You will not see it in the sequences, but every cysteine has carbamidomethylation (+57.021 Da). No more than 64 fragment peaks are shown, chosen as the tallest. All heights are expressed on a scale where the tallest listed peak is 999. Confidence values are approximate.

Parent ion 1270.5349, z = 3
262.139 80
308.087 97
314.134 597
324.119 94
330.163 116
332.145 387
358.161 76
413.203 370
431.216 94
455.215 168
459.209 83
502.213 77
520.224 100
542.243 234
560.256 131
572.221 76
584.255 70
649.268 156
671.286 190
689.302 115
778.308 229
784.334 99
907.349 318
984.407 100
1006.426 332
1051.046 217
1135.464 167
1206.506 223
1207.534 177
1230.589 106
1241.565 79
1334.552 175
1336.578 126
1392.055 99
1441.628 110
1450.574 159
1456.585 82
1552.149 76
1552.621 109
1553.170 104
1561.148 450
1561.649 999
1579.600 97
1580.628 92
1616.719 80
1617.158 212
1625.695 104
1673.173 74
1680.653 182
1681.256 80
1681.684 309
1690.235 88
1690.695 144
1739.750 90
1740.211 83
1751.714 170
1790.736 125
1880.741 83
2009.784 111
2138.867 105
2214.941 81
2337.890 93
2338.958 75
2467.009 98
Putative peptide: TETVEEPIEDEAEAEKEEATEDEAEVEEEEEDK
How sure: near certain
Also possible: none
Modifications: none | Formula: C154H237N35O77 | Explained intensity: 73% | Bond coverage: 19 of 32 | Neutral mass: 3808.583 Da | Order not shown by the fragments: T1-T3, P7-A12, E13-K16, D22-E23, D32-K33
Assigned peaks:
  262.139 y2
  314.134 b3-H2O
  330.163 internal ETV
  332.145 b3
  358.161 internal VEE
  413.203 b4-H2O
  431.216 b4
  455.215 internal VEEP
  459.209 internal ETVE
  502.213 y4-H2O
  520.224 y4
  542.243 b5-H2O
  560.256 b5
  584.255 internal PIEDE
  649.268 y5
  671.286 b6-H2O
  689.302 b6
  778.308 y6
  907.349 y7
  1006.426 y8
  1135.464 y9
  1206.506 y10
  1450.574 y12
  1552.149 y27-H2O^2+
  1552.621 y27-NH3^2+
  1561.148 y27^2+
  1561.649 y27^2+ iso1
  1579.600 y13
  1617.158 y28-NH3^2+
  1625.695 y28^2+
  1680.653 y14
  1681.684 y29-NH3^2+
  1739.750 y30^2+
  1751.714 y15
  1880.741 y16
  2009.784 y17
  2467.009 y21

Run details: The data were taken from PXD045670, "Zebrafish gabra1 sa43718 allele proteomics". The sample is from Danio rerio. Experimental condition: material: whole brain homogenate. Peptides were produced with trypsin as the protease. Mass spectrometer: Q Exactive.